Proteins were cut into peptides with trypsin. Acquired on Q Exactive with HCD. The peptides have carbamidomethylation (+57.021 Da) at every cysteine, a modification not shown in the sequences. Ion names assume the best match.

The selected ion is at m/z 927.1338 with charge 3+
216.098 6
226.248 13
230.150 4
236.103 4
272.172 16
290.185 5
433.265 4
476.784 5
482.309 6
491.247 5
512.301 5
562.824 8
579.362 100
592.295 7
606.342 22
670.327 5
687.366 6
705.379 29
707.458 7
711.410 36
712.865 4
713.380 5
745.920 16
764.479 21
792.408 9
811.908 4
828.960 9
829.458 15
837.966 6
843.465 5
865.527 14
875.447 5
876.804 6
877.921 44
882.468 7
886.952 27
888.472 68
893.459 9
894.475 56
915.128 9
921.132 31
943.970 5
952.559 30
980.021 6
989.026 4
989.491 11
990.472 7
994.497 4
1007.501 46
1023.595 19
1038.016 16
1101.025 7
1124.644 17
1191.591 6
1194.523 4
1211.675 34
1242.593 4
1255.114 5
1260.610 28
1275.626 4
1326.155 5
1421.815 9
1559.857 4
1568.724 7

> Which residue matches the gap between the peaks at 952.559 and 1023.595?
Delta = 71.036; match: alanine (A) (residue mass 71.037).

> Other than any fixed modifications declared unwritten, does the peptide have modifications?
Yes - phosphorylation on S13.

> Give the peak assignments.
internal TN (216.10), b2 (230.15), y2 (272.17), y5^2 (290.19), y8^2 (433.27), y9^2 (476.78), y4 (482.31), b5 (491.25), y10^2 (512.30), y11^2 (562.82), y5 (579.36), b6 (592.30), y12^2 (606.34), b7-H2O (687.37), b7 (705.38), y6 (707.46), y14^2 (711.41), y15-H3PO4^2 (745.92), y7 (764.48), b8 (792.41), y17-H3PO4^2 (837.97), y8 (865.53), b9-H2O (875.45), y17^2 (886.95), b9 (893.46), parent-H3PO4^3 (894.48), parent-H2O^3 (921.13), y18^2 (943.97), y9 (952.56), y20-H3PO4^2 (989.03), b10-H2O (989.49), b10-NH3 (990.47), y19^2 (994.50), b10 (1007.50), y10 (1023.60), y20^2 (1038.02), b22^2 (1101.03), y11 (1124.64), b12 (1191.59), y12 (1211.68), b13-H3PO4 (1260.61), y25^2 (1275.63), y26^2 (1326.16), y14 (1421.82), b15 (1568.72)

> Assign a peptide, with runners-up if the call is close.
KTSSSTISTNPSS[Phospho]PISTASTGKPPLPR
Assignment confidence: 99%

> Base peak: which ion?
That peak, m/z 579.362, is y5: the last 5 residues (PPLPR), charge 1+.